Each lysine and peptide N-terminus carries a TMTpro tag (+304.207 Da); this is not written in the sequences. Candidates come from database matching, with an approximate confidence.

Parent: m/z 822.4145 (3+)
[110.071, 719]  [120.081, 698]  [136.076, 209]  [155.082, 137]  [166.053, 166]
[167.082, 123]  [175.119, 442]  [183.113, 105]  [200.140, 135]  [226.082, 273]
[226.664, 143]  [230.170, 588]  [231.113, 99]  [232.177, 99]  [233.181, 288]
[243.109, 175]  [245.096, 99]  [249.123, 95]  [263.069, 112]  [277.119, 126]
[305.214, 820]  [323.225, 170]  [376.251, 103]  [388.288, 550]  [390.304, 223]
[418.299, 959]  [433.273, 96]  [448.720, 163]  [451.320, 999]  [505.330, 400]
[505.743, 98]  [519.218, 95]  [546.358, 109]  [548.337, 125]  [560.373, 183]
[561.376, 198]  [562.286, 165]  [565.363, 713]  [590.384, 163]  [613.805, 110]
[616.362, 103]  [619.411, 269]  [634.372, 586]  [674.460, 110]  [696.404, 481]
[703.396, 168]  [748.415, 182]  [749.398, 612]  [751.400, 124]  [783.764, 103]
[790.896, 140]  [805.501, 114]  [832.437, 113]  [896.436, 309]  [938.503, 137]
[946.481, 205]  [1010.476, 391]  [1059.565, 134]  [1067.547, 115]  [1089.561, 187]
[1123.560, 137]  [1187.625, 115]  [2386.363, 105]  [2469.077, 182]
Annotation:
y1	451.32
y2	565.36
y3	696.40
y5	938.50
y6	1067.55
b1	418.30
b2	505.33
b3	634.37
b4	749.40
b5	896.44
b6	1010.48
b7	1123.56
y2-NH3	548.34
b3-H2O	616.36
b5-CH4SO	832.44
b6-CH4SO	946.48
b7-CH4SO	1059.57
b8-CH4SO	1187.63
a1	390.30
internal NQ	243.11
internal FE-CO	249.12
internal N[+0.9840]M[+15.9949]	263.07
internal FE	277.12
internal QFEN	519.22
imm. F	120.08
cleaved tag	305.21
Peptide matches:
  ISEN[+0.9840]M[+15.9949]NLQFENQMNK | secure, 99%
Mods: deamidation on N4 and oxidation on M5 | Share of listed intensity explained: 55% | Backbone bonds with an ion: 12 of 14 | From protein: Cell division cycle and apoptosis regulator protein 1 (CCAR1, Q8IX12) | Location: 1099-1113 | Stretches of unproven order: Q8-F9, N11-Q12

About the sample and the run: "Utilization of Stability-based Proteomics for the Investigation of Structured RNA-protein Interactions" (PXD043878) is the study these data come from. The origin of the sample is Homo sapiens. Sample details: strain: LNCaP; material: nuclear lysate. Protease used: trypsin. Which instrument and fragmentation? Orbitrap Exploris 480 and HCD.